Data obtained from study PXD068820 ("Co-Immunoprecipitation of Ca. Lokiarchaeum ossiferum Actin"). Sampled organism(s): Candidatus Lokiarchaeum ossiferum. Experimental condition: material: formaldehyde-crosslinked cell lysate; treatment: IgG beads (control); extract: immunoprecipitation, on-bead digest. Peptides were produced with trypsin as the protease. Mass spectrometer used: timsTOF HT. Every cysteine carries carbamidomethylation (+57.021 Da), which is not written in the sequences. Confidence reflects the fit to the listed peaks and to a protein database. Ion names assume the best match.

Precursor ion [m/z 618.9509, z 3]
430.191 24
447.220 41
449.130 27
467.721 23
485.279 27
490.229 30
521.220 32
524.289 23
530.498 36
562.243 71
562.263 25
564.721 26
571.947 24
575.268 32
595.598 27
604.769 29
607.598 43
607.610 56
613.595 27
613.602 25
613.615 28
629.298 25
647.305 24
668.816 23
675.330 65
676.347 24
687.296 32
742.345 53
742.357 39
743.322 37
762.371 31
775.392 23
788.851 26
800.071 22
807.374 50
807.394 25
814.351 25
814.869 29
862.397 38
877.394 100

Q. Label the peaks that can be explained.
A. 447.220 (y4), 562.243 (y5 +D), 675.330 (y6 +L), 762.371 (y7 +S), 604.769 (y11^2), 668.816 (y12^2 +K), 742.345 (y13^2 +F), 647.305 (b5), 877.394 (b7 +TE), 430.191 (y4-17), 862.397 (y15-17^2), 629.298 (b5-18)

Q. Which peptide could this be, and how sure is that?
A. NQEFKTETDSLDGDQK (confidence 0.99)